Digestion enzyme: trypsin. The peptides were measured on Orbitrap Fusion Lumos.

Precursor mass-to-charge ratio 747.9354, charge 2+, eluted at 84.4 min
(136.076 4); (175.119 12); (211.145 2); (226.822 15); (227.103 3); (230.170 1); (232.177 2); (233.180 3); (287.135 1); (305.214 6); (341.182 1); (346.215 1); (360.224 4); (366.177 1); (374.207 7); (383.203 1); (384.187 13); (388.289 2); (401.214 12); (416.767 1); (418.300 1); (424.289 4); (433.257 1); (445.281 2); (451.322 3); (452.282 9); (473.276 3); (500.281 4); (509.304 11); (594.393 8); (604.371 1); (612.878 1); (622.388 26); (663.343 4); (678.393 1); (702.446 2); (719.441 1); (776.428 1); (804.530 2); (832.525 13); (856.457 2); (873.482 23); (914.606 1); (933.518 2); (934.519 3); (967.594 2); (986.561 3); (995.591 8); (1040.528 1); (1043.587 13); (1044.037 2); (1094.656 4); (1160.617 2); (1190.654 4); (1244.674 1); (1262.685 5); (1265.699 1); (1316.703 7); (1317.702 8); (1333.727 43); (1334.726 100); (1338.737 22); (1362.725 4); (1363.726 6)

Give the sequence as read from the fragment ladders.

Precursor (2+) at m/z 747.9354: neutral mass 1493.856 Da.

y ions, from the C-terminus, starting at water plus a proton (19.018):
y1 175.119: +156.101 = R
y3 401.214: +226.095 = a gap that fits E + P (order open)
y4 500.281: +99.067 = V
y5 663.343: +163.062 = Y
y6 776.428: +113.085 = L/I
y7 873.482: +97.054 = P
y8 986.561: +113.079 = L/I
y9 1043.587: +57.026 = G
Mass difference, last y ion to MH+: 451.28 = F with the terminal +304.21

b-ion series, N-terminus onward, starting at 1.007 (a proton):
b1 452.282: +451.275 = F with the terminal +304.21
b2 509.304: +57.022 = G
b3 622.388: +113.084 = L/I
b4 719.441: +97.053 = P
b5 832.525: +113.084 = L/I
b6 995.591: +163.066 = Y
b7 1094.656: +99.065 = V
What is left from the last b ion to MH+ less water: 382.20 = a stretch of undetermined residues

Result: [TMTpro]-FGLPLYV[226.095 Da]R, incomplete where a mass is shown. Any L could be I.

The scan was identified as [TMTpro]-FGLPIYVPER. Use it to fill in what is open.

Gap 226.095 -> PE (226.095)
The whole peptide comes to 1493.857 Da, against 1493.856 measured.

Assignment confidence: 99%
Ions assigned:
  136.08 imm(Y)
  175.12 y1
  287.14 y2-NH3
  305.21 whole tag
  374.21 int(PIY)
  383.20 y3-H2O
  384.19 y3-NH3
  401.21 y3
  424.29 a1
  452.28 b1
  473.28 int(PIYV)
  500.28 y4
  509.30 b2
  594.39 a3
  604.37 b3-H2O
  622.39 b3
  663.34 y5
  719.44 b4
  776.43 y6
  804.53 a5
  832.53 b5
  856.46 y7-NH3
  873.48 y7
  967.59 a6
  986.56 y8
  995.59 b6
  1043.59 y9
  1094.66 b7